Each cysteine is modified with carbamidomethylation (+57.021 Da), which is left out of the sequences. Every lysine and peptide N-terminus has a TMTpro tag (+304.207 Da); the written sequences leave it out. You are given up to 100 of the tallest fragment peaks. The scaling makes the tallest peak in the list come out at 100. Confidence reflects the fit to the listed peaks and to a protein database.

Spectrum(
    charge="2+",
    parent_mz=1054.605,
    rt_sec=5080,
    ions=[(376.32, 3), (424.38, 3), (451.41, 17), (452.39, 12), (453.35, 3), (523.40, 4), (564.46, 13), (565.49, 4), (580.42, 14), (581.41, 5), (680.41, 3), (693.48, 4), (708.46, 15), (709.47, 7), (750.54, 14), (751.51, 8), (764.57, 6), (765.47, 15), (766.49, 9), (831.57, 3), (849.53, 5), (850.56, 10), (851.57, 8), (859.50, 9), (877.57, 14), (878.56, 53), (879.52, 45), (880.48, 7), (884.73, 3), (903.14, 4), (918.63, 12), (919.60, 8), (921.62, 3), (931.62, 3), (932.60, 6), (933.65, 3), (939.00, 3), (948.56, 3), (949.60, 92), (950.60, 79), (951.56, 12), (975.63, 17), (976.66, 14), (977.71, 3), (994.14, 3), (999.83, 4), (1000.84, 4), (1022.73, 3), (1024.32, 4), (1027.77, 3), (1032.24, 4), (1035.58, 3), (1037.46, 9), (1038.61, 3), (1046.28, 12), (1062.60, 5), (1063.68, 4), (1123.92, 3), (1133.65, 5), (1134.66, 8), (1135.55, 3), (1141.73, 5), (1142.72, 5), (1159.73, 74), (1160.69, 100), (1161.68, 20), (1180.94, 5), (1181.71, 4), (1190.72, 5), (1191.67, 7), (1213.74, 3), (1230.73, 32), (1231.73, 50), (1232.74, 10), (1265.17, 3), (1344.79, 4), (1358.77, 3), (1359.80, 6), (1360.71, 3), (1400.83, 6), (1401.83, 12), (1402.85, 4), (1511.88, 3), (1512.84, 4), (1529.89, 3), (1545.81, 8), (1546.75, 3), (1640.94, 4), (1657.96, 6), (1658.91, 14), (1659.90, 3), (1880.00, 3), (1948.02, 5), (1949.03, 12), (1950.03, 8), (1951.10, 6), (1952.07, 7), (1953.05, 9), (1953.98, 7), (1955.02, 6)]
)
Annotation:
* 451.41 = y1 +K
* 564.46 = y2 +L
* 693.48 = y3 +E
* 750.54 = y4 +G
* 918.63 = y6 +PA
* 975.63 = y7 +G
* 1062.60 = y8 +S
* 1159.73 = y9 +P
* 1230.73 = y10 +A
* 1400.83 = y12 +GI
* 580.42 = b2 +FQ
* 708.46 = b3 +Q
* 765.47 = b4 +G
* 878.56 = b5 +I
* 949.60 = b6 +A
* 1133.65 = b8 +PS
* 1190.72 = b9 +G
* 1358.77 = b11 +PA
* 1657.96 = b14 +GEL
* 1141.73 = y9-H2O
* 1213.74 = y10-NH3
* 1511.88 = y13-NH3
* 931.62 = b6-H2O
* 932.60 = b6-NH3
* 1640.94 = b14-NH3
* 424.38 = a1
* 680.41 = a3
* 850.56 = a5
* 921.62 = a6
* 565.49 = y2 13C
* 581.41 = b2 13C
* 709.47 = b3 13C
* 751.51 = y4 13C
* 766.49 = b4 13C
* 919.60 = y6 13C
* 933.65 = b6-NH3 13C
* 1063.68 = y8 13C
Best hit: FQQGIAPSGPAGELK
Reliability: almost certain
PTMs: only the fixed ones | Molecular formula: C83[13C]14H156N20[15N]4O27 | Bonds covered: 12 of 14 | Source protein: Nucleobindin-2 (Nucb2, Q9JI85) | Protein positions: 401-415 | Organism: Rattus norvegicus | Measured neutral mass: 2107.195 Da

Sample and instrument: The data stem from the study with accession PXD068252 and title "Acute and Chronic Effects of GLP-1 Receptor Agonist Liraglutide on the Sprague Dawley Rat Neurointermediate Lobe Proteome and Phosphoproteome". Sampled organism(s): Rattus norvegicus. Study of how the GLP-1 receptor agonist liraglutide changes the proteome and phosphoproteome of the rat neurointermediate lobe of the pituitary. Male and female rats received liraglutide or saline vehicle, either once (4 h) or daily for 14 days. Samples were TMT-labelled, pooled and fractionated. Sample details: material: neurointermediate lobe of pituitary; strain: Sprague Dawley; fraction: 12. Protein digestion was performed with trypsin. MS instrument: Orbitrap Fusion Lumos | fragmentation: CID. Fragment masses are of low resolution, good to about 0.5 m/z.